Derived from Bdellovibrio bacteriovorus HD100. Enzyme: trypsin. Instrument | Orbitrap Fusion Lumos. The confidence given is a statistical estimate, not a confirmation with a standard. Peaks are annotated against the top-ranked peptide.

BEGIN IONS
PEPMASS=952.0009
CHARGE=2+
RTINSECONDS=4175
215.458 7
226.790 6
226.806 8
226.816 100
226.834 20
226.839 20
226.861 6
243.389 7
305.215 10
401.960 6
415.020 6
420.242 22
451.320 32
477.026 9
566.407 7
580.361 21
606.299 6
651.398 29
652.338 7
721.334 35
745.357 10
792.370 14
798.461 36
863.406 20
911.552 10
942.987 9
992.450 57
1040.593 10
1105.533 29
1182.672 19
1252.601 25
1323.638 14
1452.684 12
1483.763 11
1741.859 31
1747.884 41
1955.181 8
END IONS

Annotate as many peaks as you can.
992.450  b7
798.461  y4
721.334  b4
451.320  y1
651.398  y3
1105.533  b8
1252.601  b9
420.242  b1
580.361  y2
863.406  b6
1182.672  y8
1323.638  b10
792.370  b5
1452.684  b11
1483.763  y11
911.552  y5
305.215  whole tag
1040.593  y6
942.987  parent-H2O++
606.299  b3

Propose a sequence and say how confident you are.
(+304.21)-DGEDAAEIFAEK(+304.21), firm, 99%